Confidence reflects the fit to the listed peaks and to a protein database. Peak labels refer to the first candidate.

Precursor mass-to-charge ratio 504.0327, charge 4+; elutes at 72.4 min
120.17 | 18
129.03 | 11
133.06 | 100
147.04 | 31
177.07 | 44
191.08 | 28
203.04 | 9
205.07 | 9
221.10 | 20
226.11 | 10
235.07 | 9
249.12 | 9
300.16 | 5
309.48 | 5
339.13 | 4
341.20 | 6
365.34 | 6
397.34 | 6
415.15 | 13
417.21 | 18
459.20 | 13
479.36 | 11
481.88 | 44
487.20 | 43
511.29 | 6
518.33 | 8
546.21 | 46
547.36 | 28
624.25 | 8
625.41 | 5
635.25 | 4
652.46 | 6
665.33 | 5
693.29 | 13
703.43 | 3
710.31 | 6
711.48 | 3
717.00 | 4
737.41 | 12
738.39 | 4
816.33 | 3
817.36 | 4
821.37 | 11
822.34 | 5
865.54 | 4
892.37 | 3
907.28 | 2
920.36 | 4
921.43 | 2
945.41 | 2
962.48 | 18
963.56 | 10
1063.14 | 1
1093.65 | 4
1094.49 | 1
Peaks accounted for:
| m/z | ion |
|---|---|
| 147.04 | y1 |
| 511.29 | y4 |
| 624.25 | y5 |
| 737.41 | y6 |
| 865.54 | y7 |
| 962.48 | y8 |
| 481.88 | y8^2 |
| 1093.65 | y9 |
| 417.21 | b3 |
| 546.21 | b4 |
| 693.29 | b5 |
| 821.37 | b6 |
| 920.36 | b7 |
| 665.33 | a5 |
| 129.03 | a1 or y1-H2O |
| 120.17 | immonium F |
| 738.39 | y6 13C |
| 822.34 | b6 13C |
| 921.43 | b7 13C |
| 963.56 | y8 13C |
| 1094.49 | y9 13C |
Suggested sequence: RIFEFQVMPQLLNHLK (secure, 99%)
Modifications: none
Molecular formula: C94H149N25O22S
Precursor error: -0.6 ppm
Bonds covered: 11 of 15
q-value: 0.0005
Measured neutral mass: 2012.102 Da

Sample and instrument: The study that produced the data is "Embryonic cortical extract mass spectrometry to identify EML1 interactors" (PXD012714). Species sampled: Mus musculus. Experimental condition: strain: Swiss; material: embryonic cerebral cortex lysate; time: embryonic day 13.5; extract: Strep-Tactin pull-down, on-bead tryptic digest. Proteins were subjected to digestion with trypsin. Acquired on Orbitrap Fusion with HCD. Expect fragment mass errors of up to 0.5 m/z.